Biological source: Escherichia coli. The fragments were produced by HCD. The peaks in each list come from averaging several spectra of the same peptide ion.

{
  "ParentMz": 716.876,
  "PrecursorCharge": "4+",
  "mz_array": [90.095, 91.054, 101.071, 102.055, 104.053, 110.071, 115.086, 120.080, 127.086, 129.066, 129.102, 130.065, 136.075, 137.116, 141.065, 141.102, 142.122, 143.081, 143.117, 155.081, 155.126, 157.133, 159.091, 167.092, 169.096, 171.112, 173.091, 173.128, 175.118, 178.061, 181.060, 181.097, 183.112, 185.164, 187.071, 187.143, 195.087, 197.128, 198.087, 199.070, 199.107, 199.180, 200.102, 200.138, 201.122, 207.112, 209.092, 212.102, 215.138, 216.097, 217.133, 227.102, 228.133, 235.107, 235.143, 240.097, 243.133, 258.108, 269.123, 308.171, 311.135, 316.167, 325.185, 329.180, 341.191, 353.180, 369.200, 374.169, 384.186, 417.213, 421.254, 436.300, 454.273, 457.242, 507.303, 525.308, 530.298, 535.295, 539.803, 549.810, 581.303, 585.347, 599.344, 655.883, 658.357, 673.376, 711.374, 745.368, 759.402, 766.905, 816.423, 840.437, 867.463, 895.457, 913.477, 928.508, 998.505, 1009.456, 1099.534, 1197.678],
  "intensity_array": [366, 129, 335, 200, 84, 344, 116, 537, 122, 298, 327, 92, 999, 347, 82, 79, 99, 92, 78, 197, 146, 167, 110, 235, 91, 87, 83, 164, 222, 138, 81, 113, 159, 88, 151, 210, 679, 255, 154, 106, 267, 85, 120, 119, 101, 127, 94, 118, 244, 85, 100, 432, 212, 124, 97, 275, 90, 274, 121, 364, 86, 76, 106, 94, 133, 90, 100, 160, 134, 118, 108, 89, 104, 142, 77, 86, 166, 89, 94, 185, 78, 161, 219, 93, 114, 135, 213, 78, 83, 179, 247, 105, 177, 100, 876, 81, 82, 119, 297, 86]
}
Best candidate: GHLINK(deam)GEAIGVIAAQ(deam)SIGEPGTQ(deam)LTMR (speculative) or GHLIN(deam)K(deam)GEAIGVIAAQ(deam)SIGEPGTQLTMR (speculative) or GHLIN(deam)K(deam)GEAIGVIAAQSIGEPGTQ(deam)LTMR (speculative)
Too few site-determining ions to place the modification firmly.
Fragment assignments, taking the likeliest candidate: 102.055: Imm-E, 104.053: Imm-M, 110.071: Imm-H, 167.092: a2, 175.118: y1, 195.087: b2, 308.171: b3, 316.167: y5-H2O^2, 417.213: b8-NH3^2, 421.254: b4, 507.303: a5, 535.295: b5